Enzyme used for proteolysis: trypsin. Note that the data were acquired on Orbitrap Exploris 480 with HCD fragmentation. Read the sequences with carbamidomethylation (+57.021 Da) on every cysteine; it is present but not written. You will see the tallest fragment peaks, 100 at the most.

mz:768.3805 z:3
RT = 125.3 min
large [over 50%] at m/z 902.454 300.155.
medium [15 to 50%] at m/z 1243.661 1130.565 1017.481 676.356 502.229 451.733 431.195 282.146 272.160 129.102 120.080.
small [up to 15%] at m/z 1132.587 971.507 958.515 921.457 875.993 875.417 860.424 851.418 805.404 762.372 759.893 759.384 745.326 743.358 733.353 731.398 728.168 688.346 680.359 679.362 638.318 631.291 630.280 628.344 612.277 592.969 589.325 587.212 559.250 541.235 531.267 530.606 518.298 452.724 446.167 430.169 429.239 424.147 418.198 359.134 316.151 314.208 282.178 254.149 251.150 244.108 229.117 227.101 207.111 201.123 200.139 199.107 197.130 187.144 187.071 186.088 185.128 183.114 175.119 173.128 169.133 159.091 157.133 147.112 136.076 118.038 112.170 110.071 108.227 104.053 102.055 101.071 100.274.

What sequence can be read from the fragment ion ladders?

Precursor m/z 768.3805, charge 3+, neutral mass 2302.120 Da.

The y ladder begins at 19.018 (water plus a proton) and is read from the C-terminus:
y1 175.119: +156.101 = R
y? 518.298: +343.179 = residues not identified by this step
y? 589.325: +71.027 = A
y? 676.356: +87.031 = S
y? 805.404: +129.048 = E
y? 902.454: +97.050 = P
y? 1017.481: +115.027 = D
y? 1130.565: +113.084 = L/I
y? 1243.661: +113.096 = L/I
Intact peptide (MH+) less the final y ion: 1059.47 = residues not identified by this step

From a start of one proton (1.007), the b ions read from the N-terminal end:
b? 187.071: +186.064 = a gap consistent with W, or A + D, or E + G
b? 300.155: +113.084 = L/I
b? 431.195: +131.040 = M
b? 502.229: +71.034 = A
b? 559.250: +57.021 = G
b? 745.326: +186.076 = W

From b 745.326, y 1243.661 and the neutral mass: 315.15 = residues not identified by this step

The steps fix (186.064 Da)LMAGW(315.15 Da)LLDPESA(343.179 Da)R, where a mass stands for residues that they leave open. I and L are not distinguished.

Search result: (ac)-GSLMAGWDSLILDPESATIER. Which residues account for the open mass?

186.064: (ac)-GS, 186.064 by calculation
315.15: DSL, 315.143 by calculation
343.179: TIE, 343.174 by calculation
Total: 2302.115 Da calculated, 2302.120 Da from the precursor.

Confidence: almost certain
Peak annotations:
102.055,immonium E
104.053,immonium M
159.091,immonium W
173.128,SL-CO internal
175.119,y1+
183.114,SL-H2O internal
187.071,b2+
199.107,PE-CO internal
201.123,SL internal
227.101,PE internal
229.117,LD internal
244.108,GW internal
272.160,a3+
282.146,b3-H2O+
300.155,b3+
314.208,SLI internal
316.151,DSL internal
359.134,GWD internal
430.169,AGWD internal
431.195,b4+
446.167,GWDS internal
451.733,y8++
502.229,b5+
518.298,y4+
541.235,b6-H2O+
559.250,b6+
589.325,y5+
676.356,y6+
745.326,b7+
762.372,prec-H2O+++
805.404,y7+
902.454,y8+
1017.481,y9+
1130.565,y10+
1243.661,y11+